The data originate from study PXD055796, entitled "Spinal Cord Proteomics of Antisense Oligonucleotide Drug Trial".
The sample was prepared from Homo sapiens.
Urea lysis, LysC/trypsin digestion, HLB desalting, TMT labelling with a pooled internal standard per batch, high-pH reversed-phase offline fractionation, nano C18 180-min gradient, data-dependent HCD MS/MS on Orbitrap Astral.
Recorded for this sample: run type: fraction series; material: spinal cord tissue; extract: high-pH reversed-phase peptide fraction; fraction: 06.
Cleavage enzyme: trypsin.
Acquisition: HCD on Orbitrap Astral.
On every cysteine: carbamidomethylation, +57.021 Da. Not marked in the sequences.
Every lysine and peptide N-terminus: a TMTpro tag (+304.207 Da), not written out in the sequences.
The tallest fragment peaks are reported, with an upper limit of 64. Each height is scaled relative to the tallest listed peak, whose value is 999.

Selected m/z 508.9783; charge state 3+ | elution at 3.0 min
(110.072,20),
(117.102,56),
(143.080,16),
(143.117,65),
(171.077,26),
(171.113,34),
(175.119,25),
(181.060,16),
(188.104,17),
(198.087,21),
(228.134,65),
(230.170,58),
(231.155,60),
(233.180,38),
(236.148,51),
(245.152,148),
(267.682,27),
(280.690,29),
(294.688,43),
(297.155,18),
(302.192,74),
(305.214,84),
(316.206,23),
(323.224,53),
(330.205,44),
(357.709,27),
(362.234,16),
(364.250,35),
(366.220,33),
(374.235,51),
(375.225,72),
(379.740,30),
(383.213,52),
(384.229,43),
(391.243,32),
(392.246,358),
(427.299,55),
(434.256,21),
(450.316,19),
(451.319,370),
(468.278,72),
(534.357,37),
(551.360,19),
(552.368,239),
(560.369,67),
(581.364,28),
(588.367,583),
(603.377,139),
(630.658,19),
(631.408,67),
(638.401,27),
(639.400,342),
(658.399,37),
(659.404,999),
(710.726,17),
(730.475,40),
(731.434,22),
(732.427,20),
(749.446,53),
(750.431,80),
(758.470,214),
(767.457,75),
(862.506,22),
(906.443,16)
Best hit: SPVAVQSTK
Match confidence: 0.99
Theoretical neutral mass: 1523.9168 Da | Precursor mass error: -2.5 ppm | Matched intensity: 71% | Backbone bonds with an ion: 7 of 8 | Protein's organism: Homo sapiens | Residues whose order the peaks leave open: P2-V3
Peak annotations:
(110.072,20) [unknown],
(117.102,56) [unknown],
(143.080,16) [unknown],
(143.117,65) [VA-CO internal],
(171.077,26) [unknown],
(171.113,34) [VA internal],
(175.119,25) [unknown],
(181.060,16) [unknown],
(188.104,17) [unknown],
(198.087,21) [unknown],
(228.134,65) [VQ internal],
(230.170,58) [unknown],
(231.155,60) [unknown],
(233.180,38) [unknown],
(236.148,51) [unknown],
(245.152,148) [unknown],
(267.682,27) [y2-H2O^2],
(280.690,29) [unknown],
(294.688,43) [unknown],
(297.155,18) [unknown],
(302.192,74) [unknown],
(305.214,84) [intact tag],
(316.206,23) [unknown],
(323.224,53) [unknown],
(330.205,44) [unknown],
(357.709,27) [unknown],
(362.234,16) [unknown],
(364.250,35) [a1],
(366.220,33) [unknown],
(374.235,51) [unknown],
(375.225,72) [y4-H2O^2],
(379.740,30) [unknown],
(383.213,52) [unknown],
(384.229,43) [y4^2],
(391.243,32) [unknown],
(392.246,358) [b1],
(427.299,55) [unknown],
(434.256,21) [unknown],
(450.316,19) [unknown],
(451.319,370) [y1],
(468.278,72) [unknown],
(534.357,37) [y2-H2O],
(551.360,19) [unknown],
(552.368,239) [y2],
(560.369,67) [a3],
(581.364,28) [unknown],
(588.367,583) [b3],
(603.377,139) [unknown],
(630.658,19) [unknown],
(631.408,67) [a4],
(638.401,27) [unknown],
(639.400,342) [y3],
(658.399,37) [unknown],
(659.404,999) [b4],
(710.726,17) [unknown],
(730.475,40) [a5],
(731.434,22) [unknown],
(732.427,20) [unknown],
(749.446,53) [y4-H2O],
(750.431,80) [y4-NH3],
(758.470,214) [b5],
(767.457,75) [y4],
(862.506,22) [unknown],
(906.443,16) [unknown]